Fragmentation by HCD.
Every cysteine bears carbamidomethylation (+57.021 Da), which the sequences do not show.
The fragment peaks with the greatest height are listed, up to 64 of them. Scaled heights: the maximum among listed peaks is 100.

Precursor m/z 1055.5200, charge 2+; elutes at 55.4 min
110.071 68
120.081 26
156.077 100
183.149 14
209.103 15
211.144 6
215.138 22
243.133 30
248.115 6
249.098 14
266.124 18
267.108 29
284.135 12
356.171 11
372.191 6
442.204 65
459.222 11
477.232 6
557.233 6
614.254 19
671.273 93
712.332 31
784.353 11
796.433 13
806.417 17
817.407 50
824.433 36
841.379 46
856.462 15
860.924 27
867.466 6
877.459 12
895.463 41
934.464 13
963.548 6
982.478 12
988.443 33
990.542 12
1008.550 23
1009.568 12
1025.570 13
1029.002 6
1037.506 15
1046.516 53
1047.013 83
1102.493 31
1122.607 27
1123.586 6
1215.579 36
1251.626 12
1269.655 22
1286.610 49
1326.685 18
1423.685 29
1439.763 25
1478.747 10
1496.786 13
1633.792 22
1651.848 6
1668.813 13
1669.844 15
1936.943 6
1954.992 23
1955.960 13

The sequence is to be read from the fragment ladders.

The precursor at m/z 1055.5200, charge 2+, has a neutral mass of 2109.025 Da.

y series, read from the C-terminus, starting from water plus a proton (19.018):
y1 156.077: +137.059 = H
y2 284.135: +128.058 = Q
y4 442.204: +158.069 = a gap that fits A + S, or G + T (order open)
y5 557.233: +115.029 = D
y6 614.254: +57.021 = G
y7 671.273: +57.019 = G
y8 784.353: +113.080 = L/I
y9 841.379: +57.026 = G
y10 988.443: +147.064 = F
y11 1102.493: +114.050 = N
y12 1215.579: +113.086 = L/I
y13 1286.610: +71.031 = A
y14 1423.685: +137.075 = H
Spacing between the final y ion and MH+: 686.35 = an unassigned stretch

Here is the b series, read from the N-terminus and starting from a proton (1.007):
b2 243.133: +242.126 = a gap that fits E + L/I, or K + N (order open)
b4 477.232: +234.099 = a gap that fits A + Y, or F + S, or H + P (order open)
b ion 824.433: +347.201 = an unassigned stretch
b ion 895.463: +71.030 = A
b ion 1008.550: +113.087 = L/I
b ion 1122.607: +114.057 = N
b ion 1326.685: +204.078 = a gap that fits F + G (order open)
b ion 1439.763: +113.078 = L/I
b ion 1496.786: +57.023 = G

Across the two ladders, b 477.232 to the complement of y 1423.685: 210.12 = a gap that fits L/I + P (order open)

Result: [242.126][234.099][210.12]HALNFGLGGD[158.069]QH, incomplete where a mass is shown. L is written for L/I.

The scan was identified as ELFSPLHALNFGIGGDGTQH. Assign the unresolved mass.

EL accounts for the 242.126 gap (calc. 242.127).
FS accounts for the 234.099 gap (calc. 234.100).
PL accounts for the 210.12 gap (calc. 210.137).
GT accounts for the 158.069 gap (calc. 158.069).
Total: 2109.028 Da calculated, 2109.025 Da from the precursor.

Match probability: 99%
Assignments: H immonium (110.071) | F immonium (120.081) | y1 (156.077) | internal PL-CO (183.149) | internal HA (209.103) | internal PL (211.144) | a2 (215.138) | b2 (243.133) | y2-H2O (266.124) | y2-NH3 (267.108) | y2 (284.135) | b3-H2O (372.191) | y4 (442.204) | b4-H2O (459.222) | b4 (477.232) | y5 (557.233) | y6 (614.254) | y7 (671.273) | y14++ (712.332) | y8 (784.353) | a7 (796.433) | b7-H2O (806.417) | y16++ (817.407) | b7 (824.433) | y9 (841.379) | y17++ (860.924) | a8 (867.466) | b8-H2O (877.459) | b8 (895.463) | y18++ (934.464) | y19-NH3++ (982.478) | y10 (988.443) | b9-H2O (990.542) | b9 (1008.550) | precursor-H2O++ (1046.516) | precursor-NH3++ (1047.013) | y11 (1102.493) | b10 (1122.607) | y12 (1215.579) | b11 (1269.655) | y13 (1286.610) | b12 (1326.685) | y14 (1423.685) | b13 (1439.763) | b14 (1496.786) | y16 (1633.792) | b16 (1668.813) | b19-H2O (1936.943) | b19 (1954.992)